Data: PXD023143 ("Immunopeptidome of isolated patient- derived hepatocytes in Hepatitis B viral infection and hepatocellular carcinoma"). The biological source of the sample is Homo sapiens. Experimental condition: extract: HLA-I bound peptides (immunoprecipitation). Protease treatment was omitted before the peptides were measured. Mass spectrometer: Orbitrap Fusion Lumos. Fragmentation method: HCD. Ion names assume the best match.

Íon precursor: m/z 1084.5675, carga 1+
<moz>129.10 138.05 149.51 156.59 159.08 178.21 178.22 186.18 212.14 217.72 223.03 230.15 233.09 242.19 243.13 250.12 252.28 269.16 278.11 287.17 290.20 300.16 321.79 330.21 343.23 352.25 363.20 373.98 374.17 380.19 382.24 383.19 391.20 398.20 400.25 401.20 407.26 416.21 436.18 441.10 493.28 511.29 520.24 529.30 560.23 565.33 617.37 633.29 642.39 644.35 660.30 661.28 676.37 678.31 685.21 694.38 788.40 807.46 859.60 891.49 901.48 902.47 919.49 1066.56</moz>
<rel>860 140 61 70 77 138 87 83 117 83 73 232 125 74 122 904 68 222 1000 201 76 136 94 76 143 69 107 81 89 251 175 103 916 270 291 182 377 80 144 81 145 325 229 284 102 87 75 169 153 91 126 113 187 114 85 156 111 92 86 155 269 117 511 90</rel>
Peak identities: 407.26 is y3 +KLF, 565.33 is y5 +GT, 694.38 is y6 +E, 807.46 is y7 +I, 278.11 is b2 +NY, 391.20 is b3 +I, 520.24 is b4 +E, 678.31 is b6 +GT, 919.49 is b8 +KL, 676.37 is y6-H2O, 560.23 is b5-NH3, 660.30 is b6-H2O, 661.28 is b6-NH3, 788.40 is b7-H2O, 901.48 is b8-H2O, 902.47 is b8-NH3, 250.12 is a2, 363.20 is a3, 891.49 is a8, 1066.56 is parent-H2O, 159.08 is GT internal, 212.14 is TK-H2O internal, 230.15 is TK internal, 242.19 is KL internal, 243.13 is IE internal, 269.16 is GTK-H2O internal, 287.17 is GTK internal, 300.16 is IEG internal, 343.23 is TKL internal, 400.25 is GTKL internal, 401.20 is IEGT internal, 416.21 is EGTK internal
Potential peptides:
1. NYIEGTKLF - 99%
Share of listed intensity explained: 62%
Bond coverage: 5 of 8
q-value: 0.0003
Protein match: Beta-Ala-His dipeptidase (CNDP1, Q96KN2)
Location: 488-496